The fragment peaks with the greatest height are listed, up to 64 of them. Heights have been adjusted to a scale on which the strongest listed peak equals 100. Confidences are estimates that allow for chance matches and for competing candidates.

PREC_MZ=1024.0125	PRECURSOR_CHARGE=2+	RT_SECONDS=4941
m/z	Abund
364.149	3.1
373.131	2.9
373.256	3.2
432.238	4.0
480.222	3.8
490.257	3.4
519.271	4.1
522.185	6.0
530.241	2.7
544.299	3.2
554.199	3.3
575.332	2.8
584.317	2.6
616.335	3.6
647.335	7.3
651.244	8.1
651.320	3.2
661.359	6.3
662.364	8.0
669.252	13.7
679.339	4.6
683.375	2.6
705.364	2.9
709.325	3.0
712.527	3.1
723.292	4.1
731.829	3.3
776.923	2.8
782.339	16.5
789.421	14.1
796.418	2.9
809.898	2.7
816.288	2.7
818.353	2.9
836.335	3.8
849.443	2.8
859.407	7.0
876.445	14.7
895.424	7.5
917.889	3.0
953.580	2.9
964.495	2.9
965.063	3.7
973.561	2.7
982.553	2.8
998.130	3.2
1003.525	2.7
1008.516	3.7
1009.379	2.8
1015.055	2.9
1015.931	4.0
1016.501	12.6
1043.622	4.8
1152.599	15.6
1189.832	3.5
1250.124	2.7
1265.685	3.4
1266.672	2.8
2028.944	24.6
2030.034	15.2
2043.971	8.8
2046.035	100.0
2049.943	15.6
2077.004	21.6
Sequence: SESSMFIIIYSQSSNVVR
Confidence: confident
Other candidates: none found
PTMs: none; Elemental formula: C89H143N23O30S; Calculated monoisotopic mass: 2046.0092 Da; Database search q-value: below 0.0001; Residues the ladder does not order: S1-M5, S13-N15, V16-R18
Matched peaks: {"b(4)-H2O": 373.13, "y(3)": 373.26, "b(5)": 522.19, "b(6)-H2O": 651.24, "y(6)": 661.36, "b(6)": 669.25, "b(7)": 782.34, "y(7)": 789.42, "y(8)": 876.45, "b(8)": 895.42, "b(9)": 1008.52, "y(10)": 1152.60, "y(11)": 1265.69}

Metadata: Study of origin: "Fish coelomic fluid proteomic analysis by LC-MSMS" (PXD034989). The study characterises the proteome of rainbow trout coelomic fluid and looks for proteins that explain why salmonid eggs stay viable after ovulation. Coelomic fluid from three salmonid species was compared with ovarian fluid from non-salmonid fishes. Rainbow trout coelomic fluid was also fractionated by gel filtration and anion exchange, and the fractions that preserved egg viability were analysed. Proteolysis was carried out with trypsin. Acquired on timsTOF Pro.